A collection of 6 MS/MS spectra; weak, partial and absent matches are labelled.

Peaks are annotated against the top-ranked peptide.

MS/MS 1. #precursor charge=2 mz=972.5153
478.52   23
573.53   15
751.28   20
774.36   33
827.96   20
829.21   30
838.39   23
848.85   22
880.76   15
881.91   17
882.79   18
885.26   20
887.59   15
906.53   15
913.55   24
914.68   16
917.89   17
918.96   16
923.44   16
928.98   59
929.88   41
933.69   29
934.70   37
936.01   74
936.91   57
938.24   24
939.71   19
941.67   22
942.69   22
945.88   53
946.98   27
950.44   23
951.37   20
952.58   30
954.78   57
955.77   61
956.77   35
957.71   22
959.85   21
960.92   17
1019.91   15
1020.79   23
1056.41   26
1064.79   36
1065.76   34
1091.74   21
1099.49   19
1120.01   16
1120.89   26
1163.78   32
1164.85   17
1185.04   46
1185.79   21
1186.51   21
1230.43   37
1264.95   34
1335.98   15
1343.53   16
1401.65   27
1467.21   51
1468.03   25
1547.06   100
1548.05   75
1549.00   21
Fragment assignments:
573.53 → y_5
848.85 → y_7
1064.79 → y_9
1163.78 → y_10
1264.95 → y_11
1335.98 → y_12
1547.06 → y_14
774.36 → y_14++
838.39 → y_15++
887.59 → y_16++
880.76 → b_9
478.52 → b_5-NH3
1164.85 → y_10 isotope
1548.05 → y_14 isotope
Rank 1: IGVQPNATVESFQN(+0.98)AVLR [favoured, 80%]; alternatively IGVQPNATVESFQ(+0.98)NAVLR [outside chance, 10%]

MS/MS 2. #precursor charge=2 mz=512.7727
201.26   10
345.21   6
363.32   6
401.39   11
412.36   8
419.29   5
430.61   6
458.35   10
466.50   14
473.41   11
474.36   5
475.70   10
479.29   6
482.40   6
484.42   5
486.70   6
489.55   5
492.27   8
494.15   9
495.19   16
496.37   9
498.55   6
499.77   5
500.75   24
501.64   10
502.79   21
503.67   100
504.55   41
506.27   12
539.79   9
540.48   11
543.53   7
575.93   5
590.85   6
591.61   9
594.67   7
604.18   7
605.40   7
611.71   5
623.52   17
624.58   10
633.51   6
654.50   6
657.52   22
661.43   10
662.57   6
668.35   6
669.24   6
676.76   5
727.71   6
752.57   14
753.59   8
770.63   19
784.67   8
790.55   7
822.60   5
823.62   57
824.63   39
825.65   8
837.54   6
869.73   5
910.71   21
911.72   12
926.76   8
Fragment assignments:
363.32 → y_3
623.52 → y_5
752.57 → y_6
823.62 → y_7
412.36 → y_7++
910.71 → y_8
201.26 → b_2
401.39 → b_4
661.43 → b_6
790.55 → b_7
633.51 → a_6
503.67 → p-H2O++
753.59 → y_6 isotope
824.63 → y_7 isotope
911.72 → y_8 isotope
Rank 1: LSAELFESK isolated at M+1 [secure, 99%]
Modifications: none
Calculated mass: 1022.5284 Da
Protein's organism: Selaginella moellendorffii

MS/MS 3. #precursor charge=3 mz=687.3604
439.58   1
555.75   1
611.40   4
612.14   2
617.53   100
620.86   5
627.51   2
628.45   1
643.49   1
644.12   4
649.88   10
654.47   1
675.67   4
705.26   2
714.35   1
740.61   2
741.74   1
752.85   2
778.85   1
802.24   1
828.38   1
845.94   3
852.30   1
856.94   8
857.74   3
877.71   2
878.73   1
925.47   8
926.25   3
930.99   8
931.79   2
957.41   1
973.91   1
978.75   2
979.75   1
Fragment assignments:
627.51 → y_5
740.61 → y_6
628.45 → y_5 isotope
741.74 → y_6 isotope
Rank 1: IPHGLDAYTLTHLGEFFK isolated at M+1 [probable, 85%]
Modifications: none
Calculated mass: 2058.0575 Da

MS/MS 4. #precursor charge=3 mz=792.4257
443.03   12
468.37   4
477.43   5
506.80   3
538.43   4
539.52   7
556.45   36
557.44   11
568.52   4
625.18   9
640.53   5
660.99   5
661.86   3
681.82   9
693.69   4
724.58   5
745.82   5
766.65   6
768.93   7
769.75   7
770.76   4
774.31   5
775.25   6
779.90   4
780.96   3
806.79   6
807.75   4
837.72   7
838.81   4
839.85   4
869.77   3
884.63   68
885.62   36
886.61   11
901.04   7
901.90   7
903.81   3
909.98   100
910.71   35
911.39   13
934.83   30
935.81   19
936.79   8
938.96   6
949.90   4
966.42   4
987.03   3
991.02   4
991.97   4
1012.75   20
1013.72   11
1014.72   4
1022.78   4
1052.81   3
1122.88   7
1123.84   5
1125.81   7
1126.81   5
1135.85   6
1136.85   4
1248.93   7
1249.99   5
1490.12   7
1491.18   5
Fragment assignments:
477.43 → y_5
640.53 → y_6
884.63 → y_8
443.03 → y_8++
1012.75 → y_9
1125.81 → y_10
909.98 → y_17++
966.42 → y_18++
556.45 → b_6
766.65 → b_8
837.72 → b_9
1022.78 → b_11
1135.85 → b_12
568.52 → b_12++
1248.93 → b_13
625.18 → b_13++
681.82 → b_14++
1490.12 → b_15
745.82 → b_15++
538.43 → b_6-H2O
539.52 → b_6-NH3
557.44 → b_6 isotope
838.81 → b_9 isotope
885.62 → y_8 isotope
1013.72 → y_9 isotope
1126.81 → y_10 isotope
1136.85 → b_12 isotope
1249.99 → b_13 isotope
1491.18 → b_15 isotope
Rank 1: AAQDGIPLAGQILLQPFYGGTSR isolated at M+2 [probable, 95%]
Modifications: none
Calculated mass: 2372.2488 Da

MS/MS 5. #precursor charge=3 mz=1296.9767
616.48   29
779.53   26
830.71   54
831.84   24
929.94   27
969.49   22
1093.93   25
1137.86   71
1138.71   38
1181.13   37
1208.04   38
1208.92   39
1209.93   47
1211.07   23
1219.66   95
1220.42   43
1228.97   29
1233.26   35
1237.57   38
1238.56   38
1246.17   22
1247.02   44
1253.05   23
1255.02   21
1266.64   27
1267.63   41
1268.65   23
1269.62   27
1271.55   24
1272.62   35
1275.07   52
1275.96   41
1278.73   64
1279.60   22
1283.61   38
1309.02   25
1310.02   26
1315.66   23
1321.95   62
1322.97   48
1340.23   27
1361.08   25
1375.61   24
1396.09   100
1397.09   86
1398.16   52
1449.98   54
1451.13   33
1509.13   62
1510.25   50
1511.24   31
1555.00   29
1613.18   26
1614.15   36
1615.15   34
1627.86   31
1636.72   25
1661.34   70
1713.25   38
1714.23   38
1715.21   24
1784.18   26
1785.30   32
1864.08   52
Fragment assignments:
616.48 → y_6
830.71 → y_8
929.94 → y_9
1208.04 → y_11
1309.02 → y_12
1396.09 → y_13
1509.13 → y_14
1713.25 → y_16
1784.18 → y_17
1219.66 → y_23++
1555.00 → y_30++
1267.63 → y_36+++
779.53 → b_7
1137.86 → b_11
1208.92 → b_12
1321.95 → b_13
1449.98 → b_14
1247.02 → b_24++
1636.72 → b_31++
831.84 → y_8 isotope
1138.71 → b_11 isotope
1310.02 → y_12 isotope
1322.97 → b_13 isotope
1397.09 → y_13 isotope
1451.13 → b_14 isotope
1510.25 → y_14 isotope
1714.23 → y_16 isotope
1785.30 → y_17 isotope
Rank 1: SSTYKPDGTSIAIQYGTGQ(+0.98)M(+15.99)AGFLSTDYVTIGDVVVK isolated at M+2 [uncertain, 50%]; alternatively SSTYKPDGTSIAIQYGTGQM(+15.99)AGFLSTDYVTIGDVVVK isolated at M+3 [outside chance, 25%]; alternatively SSTYKPDGTSIAIQ(+0.98)YGTGQM(+15.99)AGFLSTDYVTIGDVVVK isolated at M+2 [outside chance, 15%]
Protein's organism: Selaginella moellendorffii

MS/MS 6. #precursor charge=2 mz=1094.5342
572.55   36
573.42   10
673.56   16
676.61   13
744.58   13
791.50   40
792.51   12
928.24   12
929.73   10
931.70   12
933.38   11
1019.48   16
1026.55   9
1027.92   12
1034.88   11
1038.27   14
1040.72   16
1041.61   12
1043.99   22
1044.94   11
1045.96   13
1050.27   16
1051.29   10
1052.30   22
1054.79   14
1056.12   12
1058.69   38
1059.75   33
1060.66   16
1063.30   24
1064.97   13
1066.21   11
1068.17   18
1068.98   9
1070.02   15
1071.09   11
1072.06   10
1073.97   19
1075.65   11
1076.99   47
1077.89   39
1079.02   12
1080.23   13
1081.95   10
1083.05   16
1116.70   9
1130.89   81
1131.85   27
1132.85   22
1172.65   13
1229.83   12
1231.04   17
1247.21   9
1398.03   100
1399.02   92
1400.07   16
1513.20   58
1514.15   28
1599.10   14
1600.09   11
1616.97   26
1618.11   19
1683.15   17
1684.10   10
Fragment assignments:
572.55 → y_6
673.56 → y_7
744.58 → y_8
929.73 → y_10
1043.99 → y_11
1130.89 → y_12
1229.83 → y_13
1398.03 → y_15
1513.20 → y_16
1683.15 → y_18
928.24 → y_20++
676.61 → b_7
791.50 → b_8
1058.69 → b_11
1616.97 → b_17
1040.72 → b_11-H2O
931.70 → a_10
573.42 → y_6 isotope
792.51 → b_8 isotope
1041.61 → b_11-H2O isotope
1044.94 → y_11 isotope
1131.85 → y_12 isotope
1399.02 → y_15 isotope
1514.15 → y_16 isotope
1618.11 → b_17 isotope
1684.10 → y_18 isotope
Rank 1: SMDTAGLDPAVSNGQATPLGASK [secure, 99%]
Modifications: none
Calculated mass: 2187.0478 Da
Mass error: +2.8 ppm
Protein's organism: Selaginella moellendorffii

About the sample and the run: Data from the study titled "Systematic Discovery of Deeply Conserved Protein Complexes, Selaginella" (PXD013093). This one is from Selaginella moellendorffii. Protein digestion was performed with trypsin. Acquisition instrument: Orbitrap Fusion Lumos. Fragment m/z values are accurate only to about 0.5.